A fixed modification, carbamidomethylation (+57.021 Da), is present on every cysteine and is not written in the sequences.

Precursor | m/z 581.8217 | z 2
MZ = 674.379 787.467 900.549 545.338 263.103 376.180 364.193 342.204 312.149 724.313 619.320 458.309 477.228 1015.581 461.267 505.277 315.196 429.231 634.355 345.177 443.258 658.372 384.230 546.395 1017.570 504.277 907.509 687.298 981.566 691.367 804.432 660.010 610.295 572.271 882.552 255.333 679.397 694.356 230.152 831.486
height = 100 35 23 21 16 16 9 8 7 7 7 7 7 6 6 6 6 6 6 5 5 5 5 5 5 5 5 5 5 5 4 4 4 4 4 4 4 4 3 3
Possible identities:
- FDLIESVLAR (prob. 0.98)
Modified residues: none
Formula: C53H87N13O16
Monoisotopic mass: 1161.6394 Da
Error: -9.0 ppm
Cleavages seen: 6 of 9
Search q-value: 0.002
Fragment matches:
674.38 y6
787.47 y7
900.55 y8
545.34 y5
263.10 b2
376.18 b3
342.20 int DLI
458.31 y4
1015.58 y9
429.23 int IESV
882.55 y8-H2O

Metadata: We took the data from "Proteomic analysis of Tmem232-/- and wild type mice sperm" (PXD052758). The sample comes from Mus musculus. Sample details: material: sperm from caudal epididymis; time: 8 weeks old; multiplexed genotypes: Tmem232 knockout and wild type. Enzymatic digestion was performed using trypsin. The instrument in this experiment was timsTOF Pro. Fragments with a clear isotope pattern were recalculated as singly charged ions.